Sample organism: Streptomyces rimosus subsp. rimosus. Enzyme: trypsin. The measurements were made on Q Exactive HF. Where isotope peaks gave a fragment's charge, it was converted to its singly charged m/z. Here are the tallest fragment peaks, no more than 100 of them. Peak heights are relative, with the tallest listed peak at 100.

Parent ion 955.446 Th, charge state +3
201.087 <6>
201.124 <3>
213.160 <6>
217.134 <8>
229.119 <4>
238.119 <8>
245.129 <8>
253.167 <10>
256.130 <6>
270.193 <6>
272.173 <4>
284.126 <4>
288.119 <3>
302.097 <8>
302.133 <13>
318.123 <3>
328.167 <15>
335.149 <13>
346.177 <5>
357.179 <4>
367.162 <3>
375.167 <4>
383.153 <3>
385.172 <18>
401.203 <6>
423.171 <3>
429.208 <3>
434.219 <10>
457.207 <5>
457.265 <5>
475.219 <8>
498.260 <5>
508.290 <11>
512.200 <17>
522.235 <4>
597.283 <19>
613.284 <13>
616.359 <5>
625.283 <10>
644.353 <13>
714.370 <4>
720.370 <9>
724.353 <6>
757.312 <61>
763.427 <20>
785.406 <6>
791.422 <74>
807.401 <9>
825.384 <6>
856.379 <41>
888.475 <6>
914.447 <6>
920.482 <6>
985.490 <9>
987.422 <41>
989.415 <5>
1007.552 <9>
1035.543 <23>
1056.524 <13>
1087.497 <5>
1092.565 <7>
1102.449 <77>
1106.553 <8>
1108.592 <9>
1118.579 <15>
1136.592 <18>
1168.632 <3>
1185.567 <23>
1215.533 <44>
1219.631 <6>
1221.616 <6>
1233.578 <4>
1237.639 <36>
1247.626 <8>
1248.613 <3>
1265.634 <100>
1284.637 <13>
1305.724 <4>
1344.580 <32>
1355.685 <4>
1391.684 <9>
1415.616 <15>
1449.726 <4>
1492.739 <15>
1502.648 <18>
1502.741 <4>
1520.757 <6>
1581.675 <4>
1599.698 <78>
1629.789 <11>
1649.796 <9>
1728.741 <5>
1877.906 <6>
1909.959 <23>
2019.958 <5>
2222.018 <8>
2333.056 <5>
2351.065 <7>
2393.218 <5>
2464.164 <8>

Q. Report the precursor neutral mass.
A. With 1.00728 as the proton mass, (m/z − 1.00728) × 3 = 2863.316 Da.

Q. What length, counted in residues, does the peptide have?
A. 23 residues.

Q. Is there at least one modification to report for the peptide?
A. Yes, this peptide has carbamidomethylation on C19 and carbamidomethylation on C22.

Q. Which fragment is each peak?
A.
- y2, 335.149
- y3, 434.219
- y4, 597.283
- y5, 757.312
- y6, 856.379
- y7, 987.422
- y8, 1102.449
- y9, 1215.533
- y10, 1344.580
- y11, 1415.616
- y12, 1502.648
- y13, 1599.698
- y14, 1728.741
- b2, 270.193
- b5, 644.353
- b6, 791.422
- b7, 888.475
- b8, 1035.543
- b9, 1136.592
- b10, 1265.634
- b12, 1449.726
- b13, 1520.757
- b14, 1649.796
- b16, 1877.906
- y2-NH3, 318.123
- b2-NH3, 253.167
- b9-H2O, 1118.579
- b10-H2O, 1247.626
- b10-NH3, 1248.613
- b13-H2O, 1502.741
- a5, 616.359
- a6, 763.427
- a8, 1007.552
- a9, 1108.592
- a10, 1237.639
- int. AE, 201.087
- int. LD-CO, 201.124
- int. FP-CO, 217.134
- int. LD, 229.119
- int. PSA-H2O, 238.119
- int. FP, 245.129
- int. PSA, 256.130
- int. SAE, 288.119
- int. PFT-H2O, 328.167
- int. PFT, 346.177
- int. PNY, 375.167
- int. EPSA, 385.172
- int. SAEL, 401.203
- int. VC(cam)Y, 423.171
- int. PFTE, 475.219
- int. PSAEL, 498.260
- int. PNYF, 522.235
- int. PSAELD, 613.284

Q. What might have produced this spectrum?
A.
  LRPNYFPFTEPSAELDMVC(cam)YVC(cam)R [99%]